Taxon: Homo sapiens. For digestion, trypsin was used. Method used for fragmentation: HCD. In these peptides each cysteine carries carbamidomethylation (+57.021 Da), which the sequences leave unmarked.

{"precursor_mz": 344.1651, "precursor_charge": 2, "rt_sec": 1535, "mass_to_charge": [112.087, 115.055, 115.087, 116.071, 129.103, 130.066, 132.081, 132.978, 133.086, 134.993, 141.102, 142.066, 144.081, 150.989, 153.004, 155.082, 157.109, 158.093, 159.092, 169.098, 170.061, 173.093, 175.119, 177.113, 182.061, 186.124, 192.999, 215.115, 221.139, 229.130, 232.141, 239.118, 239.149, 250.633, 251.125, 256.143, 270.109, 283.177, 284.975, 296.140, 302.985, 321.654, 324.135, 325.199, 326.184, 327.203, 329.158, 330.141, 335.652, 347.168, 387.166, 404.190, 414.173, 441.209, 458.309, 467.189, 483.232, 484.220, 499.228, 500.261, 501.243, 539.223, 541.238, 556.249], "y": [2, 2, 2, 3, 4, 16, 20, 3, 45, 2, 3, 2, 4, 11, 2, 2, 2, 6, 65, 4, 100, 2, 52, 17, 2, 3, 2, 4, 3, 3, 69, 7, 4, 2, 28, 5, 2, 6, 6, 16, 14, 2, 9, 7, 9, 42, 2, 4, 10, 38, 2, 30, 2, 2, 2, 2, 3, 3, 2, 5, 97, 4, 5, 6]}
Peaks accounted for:
112.09 → Imm-R-NH3
155.08 → PG internal
157.11 → y1-H2O+
158.09 → y1-NH3+
159.09 → Imm-W
175.12 → y1+
215.12 → y2-NH3+
232.14 → y2+
251.13 → y5++
256.14 → a2+
270.11 → PGN[Deamidated] internal
329.16 → y3-H2O+
330.14 → y3-NH3+
335.65 → p-NH3++
347.17 → y3+
387.17 → y4-NH3+
404.19 → y4+
484.22 → y5-NH3+
501.24 → y5+
First choice: WPGN[Deamidated]GR
P(correct): 99%
Share of listed intensity explained: 51%; Source protein: Villin-like protein (VILL, O15195); Protein positions: 745-750; Observed mass: 686.316 Da; Order not fixed by the main ion series: none